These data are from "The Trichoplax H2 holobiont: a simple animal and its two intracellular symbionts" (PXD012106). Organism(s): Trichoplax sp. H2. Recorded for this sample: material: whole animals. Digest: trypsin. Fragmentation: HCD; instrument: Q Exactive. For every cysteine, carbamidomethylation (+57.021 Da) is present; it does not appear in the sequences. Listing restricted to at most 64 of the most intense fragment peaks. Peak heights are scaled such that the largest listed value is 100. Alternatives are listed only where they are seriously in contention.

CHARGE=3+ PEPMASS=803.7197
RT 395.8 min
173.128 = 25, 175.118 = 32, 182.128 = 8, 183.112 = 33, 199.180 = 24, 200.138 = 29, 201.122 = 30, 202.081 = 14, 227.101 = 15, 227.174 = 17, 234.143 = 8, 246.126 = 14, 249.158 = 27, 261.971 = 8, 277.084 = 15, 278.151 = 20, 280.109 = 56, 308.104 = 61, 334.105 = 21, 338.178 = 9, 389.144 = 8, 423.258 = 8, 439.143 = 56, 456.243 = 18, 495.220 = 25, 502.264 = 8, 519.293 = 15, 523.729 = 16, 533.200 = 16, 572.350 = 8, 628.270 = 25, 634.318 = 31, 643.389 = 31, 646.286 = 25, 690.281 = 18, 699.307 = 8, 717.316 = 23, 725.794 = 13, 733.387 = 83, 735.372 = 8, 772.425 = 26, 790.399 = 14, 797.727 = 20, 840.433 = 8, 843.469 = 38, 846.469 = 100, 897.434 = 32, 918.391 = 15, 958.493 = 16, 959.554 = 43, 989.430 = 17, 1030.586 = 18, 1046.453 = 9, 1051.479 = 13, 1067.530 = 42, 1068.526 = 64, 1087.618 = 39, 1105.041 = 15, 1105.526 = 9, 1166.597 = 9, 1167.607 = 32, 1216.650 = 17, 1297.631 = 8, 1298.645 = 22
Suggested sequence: SPCSTIASNAGM(ox)EGAIIVDQIMK
Conf.: almost certain
Modifications: oxidation on M12 | Theoretical neutral mass: 2408.1386 Da | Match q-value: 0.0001 | Source protein: Heat shock protein 60 (TRIADDRAFT_54071, B3RR11) | Precursor neutral mass: 2408.137 Da
Fragment matches:
m/z 278.151: y2
m/z 334.105: GM(ox)E internal
m/z 456.243: IVDQ internal
m/z 502.264: y4-NH3
m/z 519.293: y4
m/z 533.200: b5
m/z 628.270: b6-H2O
m/z 634.318: y5
m/z 646.286: b6
m/z 699.307: b7-H2O
m/z 717.316: b7
m/z 733.387: y6
m/z 846.469: y7
m/z 918.391: b9
m/z 959.554: y8
m/z 989.430: b10
m/z 1030.586: y9
m/z 1046.453: b11
m/z 1087.618: y10
m/z 1216.650: y11